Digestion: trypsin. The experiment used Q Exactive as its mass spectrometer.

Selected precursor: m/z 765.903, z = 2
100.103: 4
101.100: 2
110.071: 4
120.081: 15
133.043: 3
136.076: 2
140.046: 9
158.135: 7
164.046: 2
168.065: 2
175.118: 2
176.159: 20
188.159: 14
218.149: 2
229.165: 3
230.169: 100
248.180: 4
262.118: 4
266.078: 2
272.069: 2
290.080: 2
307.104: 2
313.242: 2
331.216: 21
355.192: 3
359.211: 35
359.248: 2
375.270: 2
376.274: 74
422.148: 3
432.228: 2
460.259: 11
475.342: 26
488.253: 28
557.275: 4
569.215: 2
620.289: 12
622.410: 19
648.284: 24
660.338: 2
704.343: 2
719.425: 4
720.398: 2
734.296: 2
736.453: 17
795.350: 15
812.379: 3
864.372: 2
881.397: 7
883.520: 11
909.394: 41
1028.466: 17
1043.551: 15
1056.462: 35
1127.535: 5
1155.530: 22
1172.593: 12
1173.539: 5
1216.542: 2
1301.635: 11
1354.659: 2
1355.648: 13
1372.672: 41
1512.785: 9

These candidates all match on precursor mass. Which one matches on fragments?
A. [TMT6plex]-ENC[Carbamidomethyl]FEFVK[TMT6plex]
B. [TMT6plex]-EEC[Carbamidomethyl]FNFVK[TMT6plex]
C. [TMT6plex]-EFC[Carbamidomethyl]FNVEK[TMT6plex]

Candidate B, [TMT6plex]-EEC[Carbamidomethyl]FNFVK[TMT6plex]. For the b and y ions, the match counts are 8 for A, 14 for B and 4 for C.

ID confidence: near certain
Marked peaks: y1 +K[TMT6plex] 376.27, y2 +V 475.34, y3 +F 622.41, y4 +N 736.45, y5 +F 883.52, y6 +C[Carbamidomethyl] 1043.55, y7 +E 1172.59, b1 +[TMT6plex]-E 359.21, b2 +E 488.25, b3 +C[Carbamidomethyl] 648.28, b4 +F 795.35, b5 +N 909.39, b6 +F 1056.46, b7 +V 1155.53, y1-NH3 359.25, y4-NH3 719.43, a1 331.22, a2 460.26, a3 620.29, a5 881.40, a6 1028.47, a7 1127.54, internal FN 262.12, internal EC[Carbamidomethyl]-H2O 272.07, internal EC[Carbamidomethyl] 290.08, internal C[Carbamidomethyl]FN 422.15, internal C[Carbamidomethyl]FNF 569.22, F immonium 120.08, C(cam) immonium 133.04, intact tag 230.17